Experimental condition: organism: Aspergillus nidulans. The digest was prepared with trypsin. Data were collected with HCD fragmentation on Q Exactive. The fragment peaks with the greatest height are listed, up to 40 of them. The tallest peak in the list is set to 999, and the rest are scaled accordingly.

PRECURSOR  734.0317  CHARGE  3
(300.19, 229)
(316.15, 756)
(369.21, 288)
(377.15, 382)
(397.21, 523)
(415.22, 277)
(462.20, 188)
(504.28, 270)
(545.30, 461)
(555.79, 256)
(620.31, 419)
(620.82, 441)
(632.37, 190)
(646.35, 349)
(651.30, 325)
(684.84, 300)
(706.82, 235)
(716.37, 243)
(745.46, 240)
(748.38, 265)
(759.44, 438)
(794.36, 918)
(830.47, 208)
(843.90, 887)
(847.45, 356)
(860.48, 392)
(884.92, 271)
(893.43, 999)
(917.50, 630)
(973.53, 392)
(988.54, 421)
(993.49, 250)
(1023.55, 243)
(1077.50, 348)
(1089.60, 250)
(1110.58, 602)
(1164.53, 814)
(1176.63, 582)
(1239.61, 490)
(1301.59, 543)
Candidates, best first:
1. VDTVVVSAQHSDDVTTEELR - 99%
Modifications: none | Mass error: +3.5 ppm | Bond coverage: 10 of 19 | Measured neutral mass: 2199.073 Da | Order taken from the database: V1-D2, S7-Q9, T15-R20
Annotated peaks: y16^2 (893.43) | y14^2 (794.36) | y15^2 (843.90) | y10 (1164.53) | b3 (316.15) | y11 (1301.59) | b4-H2O (397.21) | y7 (847.45) | y9 (1077.50) | y11^2 (651.30) | b4 (415.22) | y16-NH3^2 (884.92) | y6 (748.38) | y18^2 (993.49) | y12-NH3^2 (706.82) | int TVV (300.19)